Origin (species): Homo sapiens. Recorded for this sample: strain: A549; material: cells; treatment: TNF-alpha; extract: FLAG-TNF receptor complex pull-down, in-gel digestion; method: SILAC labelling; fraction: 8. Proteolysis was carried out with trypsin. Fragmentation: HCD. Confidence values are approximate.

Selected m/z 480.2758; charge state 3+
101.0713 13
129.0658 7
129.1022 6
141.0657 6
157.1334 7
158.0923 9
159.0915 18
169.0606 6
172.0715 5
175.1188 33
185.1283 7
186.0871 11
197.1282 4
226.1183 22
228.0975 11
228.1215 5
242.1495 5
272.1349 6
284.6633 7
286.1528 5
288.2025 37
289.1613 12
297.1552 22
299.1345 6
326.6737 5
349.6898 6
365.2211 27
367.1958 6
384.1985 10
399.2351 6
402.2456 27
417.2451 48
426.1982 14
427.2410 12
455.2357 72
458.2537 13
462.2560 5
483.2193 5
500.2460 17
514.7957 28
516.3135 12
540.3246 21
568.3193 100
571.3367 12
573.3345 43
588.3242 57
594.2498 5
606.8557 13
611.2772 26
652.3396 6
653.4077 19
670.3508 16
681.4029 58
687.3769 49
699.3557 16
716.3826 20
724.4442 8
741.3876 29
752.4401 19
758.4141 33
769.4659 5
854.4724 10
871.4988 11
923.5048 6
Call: [Acetyl]-RANALLANGVELR
Match confidence: very high, 99%
Mods: acetylation on the N-terminus | Molecular formula: C61H107N21O19 | Calculated monoisotopic mass: 1437.8052 Da | Precursor mass error: +0.2 ppm | Intensity explained: 61% | From protein: Tumor necrosis factor (TNF, P01375) | Organism: Homo sapiens | Measured neutral mass: 1437.806 Da | Order not fixed by the main ion series: R1-N3
Peak assignments: 157.1334 is int(AL-CO), 158.0923 is y1-NH3, 172.0715 is int(NG), 175.1188 is y1, 185.1283 is int(AL), 186.0871 is int(AN), 228.1215 is b4^2, 284.6633 is b5^2, 288.2025 is y2, 384.1985 is b3, 399.2351 is y3-H2O, 417.2451 is y3, 427.2410 is a4, 455.2357 is b4, 462.2560 is b9^2, 516.3135 is y4, 540.3246 is a5, 568.3193 is b5, 573.3345 is y5, 653.4077 is a6, 670.3508 is y6-NH3, 681.4029 is b6, 687.3769 is y6, 724.4442 is a7, 741.3876 is y7-NH3, 752.4401 is b7, 758.4141 is y7, 854.4724 is y8-NH3, 871.4988 is y8, 923.5048 is b9